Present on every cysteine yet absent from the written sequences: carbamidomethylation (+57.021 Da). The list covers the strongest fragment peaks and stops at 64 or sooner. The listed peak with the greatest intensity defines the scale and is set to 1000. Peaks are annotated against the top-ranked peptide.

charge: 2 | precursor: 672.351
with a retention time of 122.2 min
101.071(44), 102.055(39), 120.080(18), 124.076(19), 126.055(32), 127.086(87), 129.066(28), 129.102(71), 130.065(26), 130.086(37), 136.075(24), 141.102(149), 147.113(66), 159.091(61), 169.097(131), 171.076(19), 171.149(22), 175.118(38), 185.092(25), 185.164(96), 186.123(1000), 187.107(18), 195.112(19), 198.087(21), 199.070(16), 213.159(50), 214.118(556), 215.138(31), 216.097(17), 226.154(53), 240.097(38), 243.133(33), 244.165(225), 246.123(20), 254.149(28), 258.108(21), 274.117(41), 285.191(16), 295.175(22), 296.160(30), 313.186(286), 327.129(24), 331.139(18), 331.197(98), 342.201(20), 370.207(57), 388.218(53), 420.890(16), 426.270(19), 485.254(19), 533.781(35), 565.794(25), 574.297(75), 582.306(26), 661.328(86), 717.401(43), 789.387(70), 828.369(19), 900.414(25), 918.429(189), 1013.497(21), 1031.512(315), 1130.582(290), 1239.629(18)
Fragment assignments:
m/z 147.113: y1
m/z 244.165: y2
m/z 331.197: y3
m/z 388.218: y4
m/z 574.297: y5
m/z 661.328: y6
m/z 789.387: y7
m/z 918.429: y8
m/z 1031.512: y9
m/z 1130.582: y10
m/z 565.794: y10^2
m/z 214.118: b2
m/z 313.186: b3
m/z 426.270: b4
m/z 1013.497: b9
m/z 129.102: y1-H2O
m/z 130.086: y1-NH3
m/z 226.154: y2-H2O
m/z 370.207: y4-H2O
m/z 900.414: y8-H2O
m/z 295.175: b3-H2O
m/z 296.160: b3-NH3
m/z 186.123: a2
m/z 285.191: a3
m/z 185.092: int SP
m/z 185.164: int VI-CO
m/z 198.087: int QS-H2O
m/z 213.159: int VI
m/z 215.138: int IE-CO
m/z 216.097: int QS
m/z 240.097: int EQ-H2O
m/z 243.133: int IE
m/z 246.123: int SW-CO
m/z 258.108: int EQ
m/z 274.117: int SW
m/z 331.139: int SWG
m/z 342.201: int VIE
m/z 101.071: imm Q
m/z 102.055: imm E
m/z 159.091: imm W
Match: NVVIEQSWGSPK 99%
Modified residues: none | Molecular formula: C60H94N16O19 | Calculated mass: 1342.6881 Da | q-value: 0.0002 | Neutral mass: 1342.687 Da

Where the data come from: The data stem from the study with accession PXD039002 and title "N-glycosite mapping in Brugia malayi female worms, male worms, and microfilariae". The sample under study is from Brugia malayi. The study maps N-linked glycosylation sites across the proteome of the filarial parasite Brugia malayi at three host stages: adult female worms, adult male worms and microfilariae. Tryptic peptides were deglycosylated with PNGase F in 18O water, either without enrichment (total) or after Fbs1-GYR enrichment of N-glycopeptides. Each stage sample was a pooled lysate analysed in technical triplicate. Experimental condition: material: whole worms; time: adult male; treatment: PNGase F deglycosylation in 18O water; extract: total tryptic peptides (no enrichment). The digest was prepared with trypsin. These spectra were measured on Q Exactive.